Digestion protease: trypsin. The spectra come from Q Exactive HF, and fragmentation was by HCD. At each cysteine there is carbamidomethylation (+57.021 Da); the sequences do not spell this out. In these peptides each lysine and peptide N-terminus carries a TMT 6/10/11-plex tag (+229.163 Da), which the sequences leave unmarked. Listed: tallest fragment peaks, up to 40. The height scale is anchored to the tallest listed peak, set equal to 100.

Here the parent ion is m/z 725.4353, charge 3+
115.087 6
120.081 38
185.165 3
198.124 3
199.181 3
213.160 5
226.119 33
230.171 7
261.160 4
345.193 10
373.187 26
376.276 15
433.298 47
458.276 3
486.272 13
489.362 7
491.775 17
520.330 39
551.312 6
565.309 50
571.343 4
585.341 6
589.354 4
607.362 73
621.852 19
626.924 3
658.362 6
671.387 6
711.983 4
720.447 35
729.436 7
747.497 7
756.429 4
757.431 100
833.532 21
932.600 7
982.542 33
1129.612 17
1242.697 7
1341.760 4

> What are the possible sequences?
IEEGVPQFLVLISSGK (very strong)

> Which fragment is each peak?
mz,ion
376.276,y1
433.298,y2
520.330,y3
607.362,y4
720.447,y5
833.532,y6
932.600,y7
658.362,b4
757.431,b5
982.542,b7
1129.612,b8
1242.697,b9
1341.760,b10
589.354,y4-H2O
729.436,a5
185.165,internal LV-CO
198.124,internal PQ-CO
213.160,internal LV
226.119,internal PQ
261.160,internal FL
373.187,internal PQF
486.272,internal PQFL
585.341,internal PQFLV
120.081,immonium F
230.171,cleaved tag